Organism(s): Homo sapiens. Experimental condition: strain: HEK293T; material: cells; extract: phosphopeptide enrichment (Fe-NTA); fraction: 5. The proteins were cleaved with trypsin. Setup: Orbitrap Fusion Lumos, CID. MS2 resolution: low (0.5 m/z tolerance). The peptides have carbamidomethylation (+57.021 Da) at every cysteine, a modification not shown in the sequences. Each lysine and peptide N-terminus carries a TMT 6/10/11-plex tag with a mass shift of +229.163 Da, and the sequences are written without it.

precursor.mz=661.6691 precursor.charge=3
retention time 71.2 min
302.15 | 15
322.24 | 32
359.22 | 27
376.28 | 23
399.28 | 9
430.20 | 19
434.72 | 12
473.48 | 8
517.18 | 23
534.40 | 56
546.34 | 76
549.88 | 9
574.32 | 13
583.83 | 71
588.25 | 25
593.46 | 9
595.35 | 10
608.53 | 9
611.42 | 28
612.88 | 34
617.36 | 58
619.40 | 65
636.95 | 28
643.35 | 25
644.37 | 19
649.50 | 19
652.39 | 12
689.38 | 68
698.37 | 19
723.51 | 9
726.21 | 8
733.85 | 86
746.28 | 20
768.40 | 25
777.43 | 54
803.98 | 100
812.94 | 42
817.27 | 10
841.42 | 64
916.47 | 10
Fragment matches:
302.15  y3 +PAD
359.22  y4 +G
430.20  y5 +A
517.18  y6 +S
588.25  y7 +A
746.28  y9 +SA
817.27  y10 +A
916.47  y11 +V
534.40  b10 2+
583.83  b11 2+ +V
619.40  b12 2+ +A
733.85  b15 2+ +SAA
777.43  b16 2+ +S
812.94  b17 2+ +A
841.42  b18 2+ +G
689.38  b14-H2O 2+
768.40  b16-H2O 2+
803.98  b17-H2O 2+
698.37  b14 2+ or a6
Best match: GGPEGVAAQAVASAASAGPAD
Confidence: strong
Modified residues: only the fixed ones | Monoisotopic mass: 1981.9908 Da | Precursor mass error: -2.7 ppm | Explained intensity: 64% | Species: Homo sapiens | Precursor neutral mass: 1981.985 Da | Order not fixed by the main ion series: G1-A10, S13-A14, P19-D21